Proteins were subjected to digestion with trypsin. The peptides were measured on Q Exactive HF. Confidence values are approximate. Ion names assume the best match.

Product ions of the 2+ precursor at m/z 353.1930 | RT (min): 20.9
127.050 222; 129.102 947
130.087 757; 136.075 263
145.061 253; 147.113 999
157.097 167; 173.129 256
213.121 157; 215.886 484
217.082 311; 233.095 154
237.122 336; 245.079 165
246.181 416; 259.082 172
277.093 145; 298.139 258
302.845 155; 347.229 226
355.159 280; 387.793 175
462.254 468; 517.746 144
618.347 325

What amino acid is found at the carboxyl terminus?
K, that is, lysine.

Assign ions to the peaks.
y1 (147.113) | y2 (246.181) | y3 (347.229) | y4 (462.254) | y6 (618.347) | b2 (145.061) | y1-H2O (129.102) | y1-NH3 (130.087) | b2-H2O (127.050) | internal-GV (157.097) | internal-DT (217.082)

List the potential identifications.
SGVDTVK
Match confidence: 99%

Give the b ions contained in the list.
b2.

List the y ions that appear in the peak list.
y1, y2, y3, y4 and y6.

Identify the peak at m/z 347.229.
m/z 347.229 = y3; the last 3 residues (TVK), charge 1+.

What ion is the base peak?
You are looking at y1 at m/z 147.113, which corresponds to the last residue (K), charge 1+.